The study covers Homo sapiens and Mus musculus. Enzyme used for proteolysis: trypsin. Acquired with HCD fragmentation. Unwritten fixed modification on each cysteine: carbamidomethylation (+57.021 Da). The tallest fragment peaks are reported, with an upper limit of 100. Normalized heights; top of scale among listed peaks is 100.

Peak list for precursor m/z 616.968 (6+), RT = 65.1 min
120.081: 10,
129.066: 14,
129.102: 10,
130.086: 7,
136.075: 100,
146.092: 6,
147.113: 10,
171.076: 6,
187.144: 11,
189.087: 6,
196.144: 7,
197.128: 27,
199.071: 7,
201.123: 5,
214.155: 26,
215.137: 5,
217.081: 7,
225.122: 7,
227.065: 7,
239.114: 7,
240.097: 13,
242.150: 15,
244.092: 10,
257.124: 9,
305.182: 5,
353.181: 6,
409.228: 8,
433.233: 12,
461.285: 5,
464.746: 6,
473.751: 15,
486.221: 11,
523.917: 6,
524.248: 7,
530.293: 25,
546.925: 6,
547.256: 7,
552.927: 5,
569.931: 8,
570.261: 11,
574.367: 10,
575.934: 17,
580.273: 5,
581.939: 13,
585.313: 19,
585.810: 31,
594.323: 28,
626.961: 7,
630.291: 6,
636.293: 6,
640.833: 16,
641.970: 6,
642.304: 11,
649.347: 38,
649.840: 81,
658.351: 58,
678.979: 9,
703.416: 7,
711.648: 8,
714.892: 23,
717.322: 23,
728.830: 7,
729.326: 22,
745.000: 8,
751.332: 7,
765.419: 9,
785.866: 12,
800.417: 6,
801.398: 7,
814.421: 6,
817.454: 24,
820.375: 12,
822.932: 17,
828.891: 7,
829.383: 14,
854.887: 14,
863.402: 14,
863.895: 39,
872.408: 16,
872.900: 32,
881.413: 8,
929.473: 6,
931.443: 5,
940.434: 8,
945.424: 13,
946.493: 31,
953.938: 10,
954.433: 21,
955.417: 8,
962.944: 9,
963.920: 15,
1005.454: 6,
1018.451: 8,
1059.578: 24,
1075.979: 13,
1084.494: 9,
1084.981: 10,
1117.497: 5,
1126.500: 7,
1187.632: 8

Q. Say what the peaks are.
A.
147.113: y1+
305.182: y3+
461.285: y4+
574.367: y5+
703.416: y6+
817.454: y7+
409.228: y7++
946.493: y8+
473.751: y8++
1059.578: y9+
530.293: y9++
1187.632: y10+
594.323: y10++
658.351: y11++
714.892: y12++
765.419: y13++
822.932: y14++
242.150: b2+
881.413: b15++
962.944: b16++
642.304: b16+++
1084.494: b18++
129.102: y1-H2O+
130.086: y1-NH3+
800.417: y7-NH3+
929.473: y8-NH3+
464.746: y8-H2O++
585.313: y10-H2O++
585.810: y10-NH3++
649.347: y11-H2O++
649.840: y11-NH3++
814.421: y14-NH3++
225.122: b2-NH3+
728.830: b12-H2O++
729.326: b12-NH3++
785.866: b13-NH3++
828.891: b14-H2O++
829.383: b14-NH3++
872.408: b15-H2O++
872.900: b15-NH3++
953.938: b16-H2O++
954.433: b16-NH3++
1018.451: b17-NH3++
1075.979: b18-NH3++
1126.500: b19-NH3++
214.155: a2+
187.144: internal TI-CO
189.087: internal DT-CO
197.128: internal TI-H2O
199.071: internal DT-H2O
201.123: internal LS
215.137: internal TI
217.081: internal DT
244.092: internal QD
257.124: internal QQ
486.221: internal LENE
136.075: imm(Y)

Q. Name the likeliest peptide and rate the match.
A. QLSDIEERHNHDLSSYQDTIQQLENELRGTK, firm